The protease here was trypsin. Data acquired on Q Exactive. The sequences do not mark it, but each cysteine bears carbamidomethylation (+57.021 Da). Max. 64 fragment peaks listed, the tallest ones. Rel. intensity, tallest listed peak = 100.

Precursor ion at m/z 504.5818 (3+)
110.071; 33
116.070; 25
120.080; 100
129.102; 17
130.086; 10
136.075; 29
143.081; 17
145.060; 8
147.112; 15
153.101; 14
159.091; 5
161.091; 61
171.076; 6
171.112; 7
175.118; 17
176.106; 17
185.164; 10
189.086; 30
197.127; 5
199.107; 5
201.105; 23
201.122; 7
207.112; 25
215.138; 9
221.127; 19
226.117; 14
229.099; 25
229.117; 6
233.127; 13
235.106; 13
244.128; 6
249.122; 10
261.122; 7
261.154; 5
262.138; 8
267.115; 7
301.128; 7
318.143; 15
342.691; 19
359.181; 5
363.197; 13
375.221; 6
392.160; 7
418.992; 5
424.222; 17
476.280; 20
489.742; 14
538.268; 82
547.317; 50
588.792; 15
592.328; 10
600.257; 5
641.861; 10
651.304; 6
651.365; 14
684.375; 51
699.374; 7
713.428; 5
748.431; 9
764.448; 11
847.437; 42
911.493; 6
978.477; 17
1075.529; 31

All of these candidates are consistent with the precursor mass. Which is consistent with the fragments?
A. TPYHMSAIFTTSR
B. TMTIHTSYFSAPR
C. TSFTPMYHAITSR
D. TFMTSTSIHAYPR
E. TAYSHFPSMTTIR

Candidate C, TSFTPMYHAITSR.

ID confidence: 99%
Matched peaks: y1 175.118 | y3 363.197 | y4 476.280 | y5 547.317 | y6 684.375 | y6^2 342.691 | y7 847.437 | y7^2 424.222 | y8 978.477 | y8^2 489.742 | y9 1075.529 | y9^2 538.268 | y10^2 588.792 | b2 189.086 | b2-18 171.076 | b3-18 318.143 | a2 161.091 | internal-TP-28 171.112 | internal-IT-18 197.127 | internal-TP 199.107 | internal-PM-28 201.105 | internal-SF-28 207.112 | internal-IT 215.138 | internal-FT-28 221.127 | internal-PM 229.099 | internal-SF 235.106 | internal-FT 249.122 | internal-YH 301.128 | internal-PMY 392.160 | internal-PMYHA 600.257 | Imm-H 110.071 | Imm-F 120.080 | Imm-Y 136.075